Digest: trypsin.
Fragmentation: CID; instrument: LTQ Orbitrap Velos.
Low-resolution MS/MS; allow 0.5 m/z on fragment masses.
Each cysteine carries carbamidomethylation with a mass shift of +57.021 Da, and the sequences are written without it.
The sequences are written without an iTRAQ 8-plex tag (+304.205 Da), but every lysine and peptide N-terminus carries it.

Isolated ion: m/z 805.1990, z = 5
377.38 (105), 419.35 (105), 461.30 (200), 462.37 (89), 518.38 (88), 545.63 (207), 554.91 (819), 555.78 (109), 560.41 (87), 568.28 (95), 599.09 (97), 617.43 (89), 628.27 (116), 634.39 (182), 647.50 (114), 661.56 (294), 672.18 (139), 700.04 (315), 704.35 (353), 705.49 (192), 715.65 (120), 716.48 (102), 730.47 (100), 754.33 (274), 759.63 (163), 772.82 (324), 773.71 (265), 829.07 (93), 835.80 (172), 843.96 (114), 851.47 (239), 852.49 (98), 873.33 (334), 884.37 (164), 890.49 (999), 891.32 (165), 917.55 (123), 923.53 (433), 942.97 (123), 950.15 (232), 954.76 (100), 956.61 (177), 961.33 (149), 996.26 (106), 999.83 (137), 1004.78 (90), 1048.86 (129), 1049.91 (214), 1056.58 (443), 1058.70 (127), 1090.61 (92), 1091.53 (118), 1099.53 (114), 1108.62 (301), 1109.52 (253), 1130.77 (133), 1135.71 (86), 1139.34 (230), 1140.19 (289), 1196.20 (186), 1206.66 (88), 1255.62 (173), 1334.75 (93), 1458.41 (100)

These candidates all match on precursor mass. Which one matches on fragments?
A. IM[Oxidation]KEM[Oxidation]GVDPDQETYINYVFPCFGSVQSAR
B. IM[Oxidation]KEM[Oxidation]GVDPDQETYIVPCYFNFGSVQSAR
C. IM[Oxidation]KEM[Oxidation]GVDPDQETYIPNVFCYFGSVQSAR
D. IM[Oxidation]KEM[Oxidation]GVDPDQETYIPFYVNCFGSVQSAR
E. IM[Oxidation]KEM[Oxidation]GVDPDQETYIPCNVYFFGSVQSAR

The answer is IM[Oxidation]KEM[Oxidation]GVDPDQETYINYVFPCFGSVQSAR, option A. Matched fragment ions of the b and y series: 19 for A, 13 for B, 14 for C, 13 for D and 13 for E.

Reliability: 99%
What each peak is: {"461.30": "y4", "560.41": "y5", "647.50": "y6", "704.35": "y7", "851.47": "y8", "1108.62": "y10", "554.91": "y10^2+", "1255.62": "y11", "759.63": "y13^2+", "873.33": "y15^2+", "954.76": "y16^2+", "715.65": "b7^2+", "772.82": "b8^2+", "942.97": "b11^2+", "1196.20": "b15^2+", "1334.75": "b17^2+", "1091.53": "y10-NH3", "1130.77": "b14-H2O^2+", "705.49": "y7 isotope", "852.49": "y8 isotope", "1109.52": "y10 isotope"}